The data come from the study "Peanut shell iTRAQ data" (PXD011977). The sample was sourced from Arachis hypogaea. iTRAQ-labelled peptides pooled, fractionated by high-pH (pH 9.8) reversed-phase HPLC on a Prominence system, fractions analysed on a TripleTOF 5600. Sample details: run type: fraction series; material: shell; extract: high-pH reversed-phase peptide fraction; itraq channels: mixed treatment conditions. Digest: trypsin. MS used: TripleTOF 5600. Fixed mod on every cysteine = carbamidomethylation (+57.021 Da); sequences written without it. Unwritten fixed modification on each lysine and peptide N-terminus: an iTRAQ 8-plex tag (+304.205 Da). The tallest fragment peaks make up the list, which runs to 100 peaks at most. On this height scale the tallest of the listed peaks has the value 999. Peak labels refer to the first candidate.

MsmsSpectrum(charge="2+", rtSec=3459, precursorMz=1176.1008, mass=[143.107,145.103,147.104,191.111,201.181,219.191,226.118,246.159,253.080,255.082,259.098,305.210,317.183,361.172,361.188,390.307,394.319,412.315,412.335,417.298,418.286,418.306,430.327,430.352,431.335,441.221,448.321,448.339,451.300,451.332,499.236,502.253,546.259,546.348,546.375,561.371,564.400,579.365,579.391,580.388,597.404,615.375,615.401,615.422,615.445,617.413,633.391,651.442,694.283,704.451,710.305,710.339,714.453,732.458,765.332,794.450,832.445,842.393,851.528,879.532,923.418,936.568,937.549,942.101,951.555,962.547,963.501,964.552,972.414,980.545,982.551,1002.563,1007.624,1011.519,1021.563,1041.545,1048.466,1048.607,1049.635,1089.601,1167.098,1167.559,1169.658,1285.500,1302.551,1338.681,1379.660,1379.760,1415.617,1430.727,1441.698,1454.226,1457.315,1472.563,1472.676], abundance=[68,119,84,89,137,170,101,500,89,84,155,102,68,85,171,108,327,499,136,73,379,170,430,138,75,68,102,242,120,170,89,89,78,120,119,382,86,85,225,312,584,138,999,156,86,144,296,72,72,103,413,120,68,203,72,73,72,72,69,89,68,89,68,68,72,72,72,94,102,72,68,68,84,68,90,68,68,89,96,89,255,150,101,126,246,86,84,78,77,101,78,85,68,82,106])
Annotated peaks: y2 +AR (246.159), y3 +D (361.188), y6 +SFD (710.305), y8 +FD (972.414), y11 +NSE (1302.551), y12 +L (1415.617), b1 +L (418.306), b3 +QS (633.391), b4 +V (732.458), b5 +F (879.532), b6 +G (936.568), b7 +L (1049.635), b10 +NSE (1379.760), y11-NH3 (1285.500), b3-H2O (615.375), b4-H2O (714.453), a1 (390.307), precursor-H2O++ (1167.098), precursor-NH3++ (1167.559)
Peptide call: LQSVFGLNSEFDSFDDAR
Estimated confidence: 99%
Modifications: only the fixed ones
Molecular formula: C97[13C]7H155N26[15N]O35
Mass error: +20.7 ppm
Intensity explained: 24%
Cleavages seen: 10 of 17
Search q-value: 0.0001
Measured neutral mass: 2350.187 Da
Order not shown by the fragments: Q2-S3, N8-E10, F11-D12, S13-D15, A17-R18